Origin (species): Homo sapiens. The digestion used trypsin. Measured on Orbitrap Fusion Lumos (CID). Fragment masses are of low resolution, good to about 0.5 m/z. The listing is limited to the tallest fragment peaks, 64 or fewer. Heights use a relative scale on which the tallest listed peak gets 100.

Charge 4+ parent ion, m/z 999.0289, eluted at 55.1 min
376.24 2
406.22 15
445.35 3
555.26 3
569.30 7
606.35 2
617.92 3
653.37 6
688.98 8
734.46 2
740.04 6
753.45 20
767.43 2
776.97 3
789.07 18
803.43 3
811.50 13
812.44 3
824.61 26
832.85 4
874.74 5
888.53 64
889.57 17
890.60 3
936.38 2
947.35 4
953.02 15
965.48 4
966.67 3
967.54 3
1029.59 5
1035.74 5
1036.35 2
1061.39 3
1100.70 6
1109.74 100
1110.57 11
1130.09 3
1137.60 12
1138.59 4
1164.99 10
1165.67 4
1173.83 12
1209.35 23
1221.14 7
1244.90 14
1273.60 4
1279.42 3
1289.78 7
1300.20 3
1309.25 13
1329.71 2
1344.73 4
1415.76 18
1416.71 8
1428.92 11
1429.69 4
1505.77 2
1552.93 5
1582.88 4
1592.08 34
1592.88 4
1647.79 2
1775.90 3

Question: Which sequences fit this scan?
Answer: (+229.16)-ARPAADPTGAPAAEAAQPQAQVAAHPEQTAPWTEK(+229.16)
Estimated probability: 99%

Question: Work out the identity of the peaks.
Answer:
y1 376.24
b6^2+ 406.22
y5^2+ 445.35
b10^2+ 569.30
y3 606.35
b11^2+ 617.92
b12^2+ 653.37
b13^2+ 688.98
b14^2+ 753.45
b15^2+ 789.07
b6 811.50
b16^2+ 824.61
b17^2+ 888.53
y25^3+ 953.02
y18^2+ 1109.74
b10 1137.60
b10 M+1 1138.59
y19-H2O^2+ or y19-NH3^2+ 1164.99
y19^2+ 1173.83
y20^2+ 1209.35
b24^2+ 1221.14
y21^2+ 1244.90
b25^2+ 1289.78
y22-H2O^2+ 1300.20
y22^2+ 1309.25
y23^2+ 1344.73
y10 1415.76
y10 M+1 1416.71
y25^2+ 1428.92
b14 1505.77
y29-H2O^2+ 1582.88
y29^2+ 1592.08
b16 1647.79

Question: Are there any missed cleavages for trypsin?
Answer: No site was missed.